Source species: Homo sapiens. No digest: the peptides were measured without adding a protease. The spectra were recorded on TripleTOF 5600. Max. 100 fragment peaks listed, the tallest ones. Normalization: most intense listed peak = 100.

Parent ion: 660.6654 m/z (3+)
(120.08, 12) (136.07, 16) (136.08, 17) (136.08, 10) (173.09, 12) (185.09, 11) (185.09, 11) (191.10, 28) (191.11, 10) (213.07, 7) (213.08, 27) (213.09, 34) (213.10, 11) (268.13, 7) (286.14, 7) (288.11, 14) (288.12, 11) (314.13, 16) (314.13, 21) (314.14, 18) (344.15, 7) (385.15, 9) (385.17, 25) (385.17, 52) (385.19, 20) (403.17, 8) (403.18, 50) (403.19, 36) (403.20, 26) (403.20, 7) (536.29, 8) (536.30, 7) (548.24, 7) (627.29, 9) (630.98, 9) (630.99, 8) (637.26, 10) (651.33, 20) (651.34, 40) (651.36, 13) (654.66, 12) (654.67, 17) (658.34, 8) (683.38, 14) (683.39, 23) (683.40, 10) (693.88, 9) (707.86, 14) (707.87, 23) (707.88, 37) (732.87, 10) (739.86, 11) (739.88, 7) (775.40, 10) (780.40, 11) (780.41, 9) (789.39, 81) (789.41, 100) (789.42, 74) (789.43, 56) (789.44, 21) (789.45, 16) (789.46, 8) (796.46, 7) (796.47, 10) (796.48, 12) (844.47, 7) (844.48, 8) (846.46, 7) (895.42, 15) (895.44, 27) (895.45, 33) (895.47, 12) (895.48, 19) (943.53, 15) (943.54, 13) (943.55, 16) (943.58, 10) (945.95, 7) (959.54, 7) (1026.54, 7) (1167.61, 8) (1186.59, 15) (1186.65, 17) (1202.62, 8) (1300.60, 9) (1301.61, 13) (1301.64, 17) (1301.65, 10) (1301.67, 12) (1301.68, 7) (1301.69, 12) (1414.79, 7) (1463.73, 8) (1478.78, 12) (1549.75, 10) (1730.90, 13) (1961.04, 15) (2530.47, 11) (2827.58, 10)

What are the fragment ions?
120.08 (F immonium), 136.08 (Y immonium), 173.09 (y2-H2O), 191.10 (y2), 288.11 (y3-H2O), 314.13 (internal PDT), 385.17 (y4-H2O), 403.18 (y4), 536.30 (b9²⁺), 548.24 (y5-H2O), 651.33 (b11²⁺), 654.66 (precursor-H2O³⁺), 683.38 (b6), 707.87 (b12²⁺), 780.40 (b13-H2O²⁺), 789.41 (b13²⁺), 796.47 (b7), 895.44 (b15²⁺), 943.54 (b8), 945.95 (b16²⁺), 1186.65 (b10), 1301.65 (b11)

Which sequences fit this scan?
VPRKSDLFQDDLYPDTA [0.99]

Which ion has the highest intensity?
m/z 789.41 represents b13²⁺, namely the first 13 residues (VPRKSDLFQDDLY), charge 2+.